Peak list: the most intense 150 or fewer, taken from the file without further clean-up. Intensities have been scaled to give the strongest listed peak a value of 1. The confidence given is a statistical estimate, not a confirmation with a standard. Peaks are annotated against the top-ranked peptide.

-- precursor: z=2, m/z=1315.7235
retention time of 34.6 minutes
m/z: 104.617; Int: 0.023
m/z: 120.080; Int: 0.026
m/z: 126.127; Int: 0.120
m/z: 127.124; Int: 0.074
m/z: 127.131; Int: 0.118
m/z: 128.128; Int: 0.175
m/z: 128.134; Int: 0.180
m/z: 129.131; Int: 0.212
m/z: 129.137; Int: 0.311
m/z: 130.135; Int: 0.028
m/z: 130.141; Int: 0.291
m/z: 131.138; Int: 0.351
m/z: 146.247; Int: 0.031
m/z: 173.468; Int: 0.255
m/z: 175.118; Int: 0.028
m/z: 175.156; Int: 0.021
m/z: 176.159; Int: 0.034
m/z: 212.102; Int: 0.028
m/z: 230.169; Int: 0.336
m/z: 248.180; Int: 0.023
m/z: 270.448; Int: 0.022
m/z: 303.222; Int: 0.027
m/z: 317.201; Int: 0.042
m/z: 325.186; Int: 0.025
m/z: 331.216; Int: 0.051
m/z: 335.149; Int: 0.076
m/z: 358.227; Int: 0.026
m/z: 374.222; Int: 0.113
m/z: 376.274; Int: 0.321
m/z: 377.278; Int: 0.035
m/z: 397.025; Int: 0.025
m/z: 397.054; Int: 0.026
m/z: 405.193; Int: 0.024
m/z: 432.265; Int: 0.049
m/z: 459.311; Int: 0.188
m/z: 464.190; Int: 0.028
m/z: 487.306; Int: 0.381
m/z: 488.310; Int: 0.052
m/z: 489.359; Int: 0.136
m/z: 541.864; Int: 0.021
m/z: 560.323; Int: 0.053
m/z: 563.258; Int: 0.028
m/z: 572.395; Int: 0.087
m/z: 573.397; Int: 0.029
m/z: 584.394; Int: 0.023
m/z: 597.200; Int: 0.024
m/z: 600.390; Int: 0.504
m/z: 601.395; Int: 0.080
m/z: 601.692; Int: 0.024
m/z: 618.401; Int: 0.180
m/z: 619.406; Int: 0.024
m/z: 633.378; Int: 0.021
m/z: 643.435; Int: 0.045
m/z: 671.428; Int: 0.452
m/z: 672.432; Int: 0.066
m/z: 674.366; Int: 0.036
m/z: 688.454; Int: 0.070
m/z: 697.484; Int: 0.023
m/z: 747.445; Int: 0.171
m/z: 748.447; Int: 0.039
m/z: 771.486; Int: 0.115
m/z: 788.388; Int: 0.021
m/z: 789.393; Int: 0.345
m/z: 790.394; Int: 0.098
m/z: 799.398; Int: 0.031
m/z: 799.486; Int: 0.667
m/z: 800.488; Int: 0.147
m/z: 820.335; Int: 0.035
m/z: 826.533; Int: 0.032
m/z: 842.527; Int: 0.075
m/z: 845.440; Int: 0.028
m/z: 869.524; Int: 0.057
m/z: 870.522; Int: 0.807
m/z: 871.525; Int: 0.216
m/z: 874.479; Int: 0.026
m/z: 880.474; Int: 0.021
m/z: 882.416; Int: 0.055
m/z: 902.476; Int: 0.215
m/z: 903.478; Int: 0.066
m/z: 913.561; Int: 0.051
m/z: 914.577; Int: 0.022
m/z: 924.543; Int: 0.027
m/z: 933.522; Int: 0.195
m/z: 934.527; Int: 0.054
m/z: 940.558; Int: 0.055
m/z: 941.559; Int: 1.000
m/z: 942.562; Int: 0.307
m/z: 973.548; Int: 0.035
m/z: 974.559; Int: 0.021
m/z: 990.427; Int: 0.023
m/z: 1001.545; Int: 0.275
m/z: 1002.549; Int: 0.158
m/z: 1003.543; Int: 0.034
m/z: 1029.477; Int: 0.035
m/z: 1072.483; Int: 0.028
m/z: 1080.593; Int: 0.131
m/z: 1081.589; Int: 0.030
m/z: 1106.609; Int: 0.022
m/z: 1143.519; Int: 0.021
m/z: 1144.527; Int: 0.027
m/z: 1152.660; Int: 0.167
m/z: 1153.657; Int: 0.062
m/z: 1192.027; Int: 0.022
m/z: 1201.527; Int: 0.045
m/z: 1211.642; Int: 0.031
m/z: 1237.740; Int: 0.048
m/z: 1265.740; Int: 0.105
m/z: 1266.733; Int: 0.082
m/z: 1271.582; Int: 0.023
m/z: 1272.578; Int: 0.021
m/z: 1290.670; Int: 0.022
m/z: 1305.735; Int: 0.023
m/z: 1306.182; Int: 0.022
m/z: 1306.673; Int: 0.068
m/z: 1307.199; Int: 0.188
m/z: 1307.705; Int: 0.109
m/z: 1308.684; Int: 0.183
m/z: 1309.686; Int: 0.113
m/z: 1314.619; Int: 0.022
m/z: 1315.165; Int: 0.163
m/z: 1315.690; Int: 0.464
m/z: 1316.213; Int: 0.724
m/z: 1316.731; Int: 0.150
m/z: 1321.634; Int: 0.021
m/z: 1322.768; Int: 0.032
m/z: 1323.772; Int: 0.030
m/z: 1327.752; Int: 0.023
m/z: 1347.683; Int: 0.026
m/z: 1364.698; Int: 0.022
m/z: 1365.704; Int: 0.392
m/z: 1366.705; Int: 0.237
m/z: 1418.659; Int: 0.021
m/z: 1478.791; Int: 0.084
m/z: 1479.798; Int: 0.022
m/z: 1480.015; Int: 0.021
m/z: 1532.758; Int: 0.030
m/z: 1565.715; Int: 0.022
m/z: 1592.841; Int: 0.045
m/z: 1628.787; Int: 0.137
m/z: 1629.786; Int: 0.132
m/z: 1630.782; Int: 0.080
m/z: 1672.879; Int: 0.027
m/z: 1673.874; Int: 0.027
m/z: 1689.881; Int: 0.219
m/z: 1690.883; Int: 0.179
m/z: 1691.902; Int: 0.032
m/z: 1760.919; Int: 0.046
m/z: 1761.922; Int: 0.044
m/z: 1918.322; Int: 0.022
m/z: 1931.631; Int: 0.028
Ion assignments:
941.56 → b8
870.52 → b7
799.49 → b6
600.39 → b4
671.43 → b5
1365.70 → y9
487.31 → b3
131.14 → reporter ion
230.17 → tag ion
376.27 → y1
129.14 → reporter ion
942.56 → b8 isotope
130.14 → reporter ion
1366.71 → y9 isotope
1689.88 → y12
871.53 → b7 isotope
129.13 → reporter ion
933.52 → y5
459.31 → a3
1307.20 → precursor-NH3^2
1308.68 → y8
618.40 → y3
128.13 → reporter ion
1690.88 → y12 isotope
128.13 → reporter ion
747.45 → y4
1152.66 → b10
800.49 → b6 isotope
489.36 → y2
1080.59 → y6
126.13 → reporter ion
127.13 → reporter ion
771.49 → a6
374.22 → b2
1309.69 → y8 isotope
1307.71 → precursor-NH3^2 isotope
1265.74 → b11
572.40 → a4
1478.79 → y10
1266.73 → b11 isotope
601.40 → b4 isotope
842.53 → a7
127.12 → reporter ion
672.43 → b5 isotope
1153.66 → b10 isotope
934.53 → y5 isotope
488.31 → b3 isotope
913.56 → a8
1237.74 → a11
1760.92 → y13
643.44 → a5
1592.84 → y11
1761.92 → y13 isotope
317.20 → b1
748.45 → y4 isotope
820.34 → PMFWEE internal
377.28 → y1 isotope
1322.77 → b12
1323.77 → b12 isotope
1081.59 → y6 isotope
573.40 → a4 isotope
845.44 → y12^2
212.10 → PN internal
130.14 → reporter ion
120.08 → imm. F
1347.68 → y9-H2O
325.19 → PNI internal
619.41 → y3 isotope
1305.74 → b12-NH3
1290.67 → y8-H2O
1479.80 → y10 isotope
Proposed peptides:
  (+229.16)-SGILAQAAPNIGPMFWEEIK(+229.16), confident, 99%
Chemical formula: C116[13C]8H194N26[15N]2O32S
Monoisotopic mass: 2629.4344 Da
Precursor mass error: -0.7 ppm
Explained intensity: 69%
Bonds covered: 18 of 19
Protein match: Cellobiose dehydrogenase-like protein (CTHT_0022390, G0S434)
Protein positions: 591-610
Protein's organism: Chaetomium thermophilum
Neutral mass: 2629.432 Da
Stretches of unproven order: P13-M14

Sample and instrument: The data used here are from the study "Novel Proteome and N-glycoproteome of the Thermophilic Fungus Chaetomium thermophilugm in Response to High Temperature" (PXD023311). The origin of the sample is Thermochaetoides thermophila. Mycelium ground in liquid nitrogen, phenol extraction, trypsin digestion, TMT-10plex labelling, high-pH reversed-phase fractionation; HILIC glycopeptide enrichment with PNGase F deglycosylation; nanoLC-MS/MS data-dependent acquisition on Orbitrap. Recorded for this sample: strain: CGMCC 3.17990; material: mycelium; medium: CCM medium; time: 3 days growth; temperature: 30, 50 and 55 °C mixed in one TMT set; fraction: 15. Protease used: trypsin. Peptides were fragmented with HCD and the spectra were recorded on Q Exactive Plus.